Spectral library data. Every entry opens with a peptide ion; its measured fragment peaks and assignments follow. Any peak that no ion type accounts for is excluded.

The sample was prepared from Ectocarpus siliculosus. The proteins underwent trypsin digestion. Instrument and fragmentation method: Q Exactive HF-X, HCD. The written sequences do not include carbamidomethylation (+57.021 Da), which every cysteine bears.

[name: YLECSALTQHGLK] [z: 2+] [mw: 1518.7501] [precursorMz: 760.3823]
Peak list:
110.072[5] H immonium
129.103[14] y1-H2O
130.086[6] y1-NH3
133.043[4] C(cam) immonium
136.076[59] Y immonium
147.113[18] y1
157.134[4] internal AL-CO
185.129[4] internal AL
215.139[5] internal LT
243.134[7] internal LE
249.160[100] a2
260.197[4] y2
262.086[3] internal EC-CO
272.070[5] internal EC-H2O
277.155[55] b2
290.081[8] internal EC
317.219[14] y3
319.107[4] internal CSA
403.164[4] internal LEC
406.197[16] b3
454.277[24] y4
557.787[12] y10++
582.335[9] y5
613.303[17] y11-H2O++
622.308[16] y11++
678.849[11] y12++
683.382[33] y6
796.469[26] y7
867.504[23] y8
954.536[35] y9
1114.566[36] y10
1225.600[9] y11-H2O
1243.610[38] y11
$$$$
Conf.: high

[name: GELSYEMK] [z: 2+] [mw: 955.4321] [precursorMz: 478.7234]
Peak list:
84.045[10] E-H2O immonium
84.081[21] K-NH3 immonium
86.097[100] L/I immonium
102.055[19] E immonium
129.102[51] y1-H2O
130.087[13] y1-NH3
136.076[27] Y immonium
147.113[40] y1
159.077[48] a2
187.072[43] b2
261.123[67] y2-NH3
278.153[21] y2
380.145[9] internal SYE
389.184[7] y3-H2O
407.193[5] y3
570.258[9] y4
657.291[23] y5
770.376[14] y6
$$$$
Conf.: high

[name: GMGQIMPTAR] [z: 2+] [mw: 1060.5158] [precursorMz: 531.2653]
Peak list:
86.097[81] L/I immonium
101.071[15] Q immonium
104.053[26] M immonium
161.074[54] a2
175.119[29] y1
189.069[50] b2
299.169[14] internal GQI
374.147[11] b4
444.256[100] y4
575.296[99] y5
688.379[73] y6
856.427[12] y8-NH3
873.460[43] y8
$$$$
Conf.: high

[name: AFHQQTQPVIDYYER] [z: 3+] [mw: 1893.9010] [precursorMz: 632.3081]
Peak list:
136.076[35] Y immonium
169.134[58] internal PV-CO
175.119[27] y1
185.165[25] internal VI-CO
191.118[5] a2
197.129[27] internal PV
212.103[6] internal QT-H2O
213.160[15] internal VI
230.114[8] internal QT
266.125[9] internal HQ
348.165[13] b6-H2O++
356.172[16] b3
421.201[12] b7++
450.200[6] y3-NH3
460.724[5] b8-H2O++
467.226[13] y3
469.728[8] b8++
484.230[16] b4
527.764[10] y8++
612.289[22] b5
630.289[58] y4
695.326[19] b6-H2O
713.338[17] b6
745.315[60] y5
823.385[14] b7-H2O
841.396[42] b7
858.399[100] y6
903.426[4] y14-H2O++
957.470[17] y7
1054.521[74] y8
$$$$
Conf.: high